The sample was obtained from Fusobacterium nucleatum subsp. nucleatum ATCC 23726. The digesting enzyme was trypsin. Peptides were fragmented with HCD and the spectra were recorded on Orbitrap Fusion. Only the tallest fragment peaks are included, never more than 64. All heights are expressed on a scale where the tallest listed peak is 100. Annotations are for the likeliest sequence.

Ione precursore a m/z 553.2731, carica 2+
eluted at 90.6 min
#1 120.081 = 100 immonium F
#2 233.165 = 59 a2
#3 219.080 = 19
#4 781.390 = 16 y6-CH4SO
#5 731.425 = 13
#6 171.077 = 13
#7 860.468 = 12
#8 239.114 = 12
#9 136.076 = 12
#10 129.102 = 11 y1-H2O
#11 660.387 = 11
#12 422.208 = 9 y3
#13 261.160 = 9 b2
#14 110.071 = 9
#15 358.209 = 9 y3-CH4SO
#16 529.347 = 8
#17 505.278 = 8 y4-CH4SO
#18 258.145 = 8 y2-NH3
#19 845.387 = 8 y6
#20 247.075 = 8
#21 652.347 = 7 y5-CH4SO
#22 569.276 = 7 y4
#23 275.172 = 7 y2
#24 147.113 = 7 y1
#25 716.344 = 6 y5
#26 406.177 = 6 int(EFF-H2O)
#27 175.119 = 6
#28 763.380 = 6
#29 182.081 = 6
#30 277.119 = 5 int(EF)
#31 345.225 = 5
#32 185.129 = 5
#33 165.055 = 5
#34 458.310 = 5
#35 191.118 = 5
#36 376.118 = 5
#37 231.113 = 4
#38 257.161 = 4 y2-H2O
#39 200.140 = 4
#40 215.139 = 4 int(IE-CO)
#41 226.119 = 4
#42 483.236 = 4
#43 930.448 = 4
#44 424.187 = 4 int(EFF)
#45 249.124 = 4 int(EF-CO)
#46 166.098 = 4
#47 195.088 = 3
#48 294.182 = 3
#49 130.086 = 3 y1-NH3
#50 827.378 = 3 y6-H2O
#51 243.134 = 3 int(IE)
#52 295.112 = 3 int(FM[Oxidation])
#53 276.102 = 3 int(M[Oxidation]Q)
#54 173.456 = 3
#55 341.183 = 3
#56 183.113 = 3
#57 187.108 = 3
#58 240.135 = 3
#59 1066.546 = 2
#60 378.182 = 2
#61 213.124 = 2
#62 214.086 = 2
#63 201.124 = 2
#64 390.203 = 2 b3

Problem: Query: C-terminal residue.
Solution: It is lysine (K).

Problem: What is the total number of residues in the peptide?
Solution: It has 8 residues.

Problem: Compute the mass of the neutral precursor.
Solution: The expression (m/z − 1.00728) × 2 evaluates to 1104.532 Da.

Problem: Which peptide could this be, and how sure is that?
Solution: FIEFFM[Oxidation]QK (0.99)
Probably co-isolated: DMEAMAIGLR [z=2] - y1 175.119, b2 247.075, y3 345.225, b3 376.118, y4 458.310, y5 529.347, y6 660.387, y7 731.425, y8 860.468